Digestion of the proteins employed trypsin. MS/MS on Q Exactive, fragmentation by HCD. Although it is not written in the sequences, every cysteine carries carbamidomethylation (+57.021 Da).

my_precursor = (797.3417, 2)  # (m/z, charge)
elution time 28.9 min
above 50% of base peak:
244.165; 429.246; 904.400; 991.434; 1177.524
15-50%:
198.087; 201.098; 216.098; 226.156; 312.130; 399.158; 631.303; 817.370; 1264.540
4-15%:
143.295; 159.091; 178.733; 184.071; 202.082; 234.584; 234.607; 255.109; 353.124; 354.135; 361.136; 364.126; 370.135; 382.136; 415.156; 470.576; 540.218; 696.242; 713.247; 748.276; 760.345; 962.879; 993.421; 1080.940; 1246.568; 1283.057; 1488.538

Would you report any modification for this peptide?
Modifications to report: none.

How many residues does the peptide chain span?
The peptide is 16 residues long.

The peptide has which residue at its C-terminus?
Lysine [K].

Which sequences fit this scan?
GGSQSWSSGESDGQPK
Probability: 0.99
Other contenders: none

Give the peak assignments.
159.091: imm W, 184.071: b3-H2O, 198.087: internal SQ-H2O, 202.082: b3, 216.098: internal SQ, 226.156: y2-H2O, 244.165: y2, 312.130: b4-H2O, 361.136: internal SSGE, 399.158: b5-H2O, 429.246: y4, 631.303: y6, 760.345: y7, 817.370: y8, 904.400: y9, 991.434: y10, 1177.524: y11, 1264.540: y12

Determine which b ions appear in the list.
b3.

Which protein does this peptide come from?
Isoform 2 of DnaJ homolog subfamily A member 4 (DNAJA4, Q8WW22-2), residues 4 to 19.